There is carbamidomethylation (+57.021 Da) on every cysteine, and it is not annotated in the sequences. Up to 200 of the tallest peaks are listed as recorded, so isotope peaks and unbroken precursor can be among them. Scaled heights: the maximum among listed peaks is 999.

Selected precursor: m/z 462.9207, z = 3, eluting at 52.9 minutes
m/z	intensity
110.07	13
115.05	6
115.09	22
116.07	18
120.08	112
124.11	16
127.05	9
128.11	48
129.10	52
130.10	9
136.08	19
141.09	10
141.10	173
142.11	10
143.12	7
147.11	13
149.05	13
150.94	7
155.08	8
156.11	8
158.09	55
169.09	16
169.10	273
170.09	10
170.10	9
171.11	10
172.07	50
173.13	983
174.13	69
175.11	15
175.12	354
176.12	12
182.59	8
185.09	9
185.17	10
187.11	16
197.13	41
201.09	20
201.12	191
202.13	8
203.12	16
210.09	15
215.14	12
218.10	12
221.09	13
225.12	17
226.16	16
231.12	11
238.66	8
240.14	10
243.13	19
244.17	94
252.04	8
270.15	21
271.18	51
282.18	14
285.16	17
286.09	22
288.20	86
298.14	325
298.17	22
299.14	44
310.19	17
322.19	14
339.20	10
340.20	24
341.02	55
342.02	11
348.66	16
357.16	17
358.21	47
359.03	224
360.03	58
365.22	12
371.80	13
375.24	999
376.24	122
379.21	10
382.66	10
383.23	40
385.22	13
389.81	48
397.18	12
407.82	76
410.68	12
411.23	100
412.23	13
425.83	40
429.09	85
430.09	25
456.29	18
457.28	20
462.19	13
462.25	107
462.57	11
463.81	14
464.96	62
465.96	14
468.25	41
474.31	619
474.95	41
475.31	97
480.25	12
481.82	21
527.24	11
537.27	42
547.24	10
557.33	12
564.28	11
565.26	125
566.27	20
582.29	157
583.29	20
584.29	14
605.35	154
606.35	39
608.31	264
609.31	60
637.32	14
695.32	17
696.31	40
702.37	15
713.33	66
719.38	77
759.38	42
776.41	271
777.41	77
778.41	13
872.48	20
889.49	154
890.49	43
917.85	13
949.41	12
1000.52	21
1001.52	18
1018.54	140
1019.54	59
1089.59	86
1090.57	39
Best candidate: SLPAELGNMVSLR (99%)
Monoisotopic mass: 1385.7337 Da | Intensity explained: 69% | Cleavages seen: 10 of 12
Ion assignments: y1 = 175.12; y2 = 288.20; y3 = 375.24; y4 = 474.31; y5 = 605.35; y7 = 776.41; y8 = 889.49; y9 = 1018.54; b2 = 201.12; b3 = 298.17; y1-NH3 = 158.09; y2-NH3 = 271.18; y3-NH3 = 358.21; y4-H2O = 456.29; y4-NH3 = 457.28; y6-NH3 = 702.37; y7-NH3 = 759.38; y9-H2O = 1000.52; b5-H2O = 480.25; a2 = 173.13; int. PA-CO = 141.10; int. LG-CO = 143.12; int. PA = 169.10; int. LG = 171.11; int. GN = 172.07; int. VS = 187.11; int. AE = 201.09; int. MV-CO = 203.12; int. EL-CO = 215.14; int. EL-H2O = 225.12; int. MV = 231.12; int. EL = 243.13; int. LPA = 282.18; int. LGN = 285.16; int. PAE = 298.14; int. LPAE = 411.23; int. PAELG = 468.25; int. PAELGN = 582.29; int. PA-CO iso1 = 142.11; int. PA iso1 = 170.10; a2 iso1 = 174.13; y1 iso1 = 176.12; b2 iso1 = 202.13; int. PAE iso1 = 299.14; y3 iso1 = 376.24; int. LPAE iso1 = 412.23; y4 iso1 = 475.31; int. PAELGN iso1 = 583.29; int. PAELGN iso2 = 584.29; y5 iso1 = 606.35; y7 iso1 = 777.41; y7 iso2 = 778.41; y8 iso1 = 890.49; y9-H2O iso1 = 1001.52; y9 iso1 = 1019.54

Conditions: Sample from Homo sapiens. Digestion protease: trypsin. Method used for fragmentation: HCD.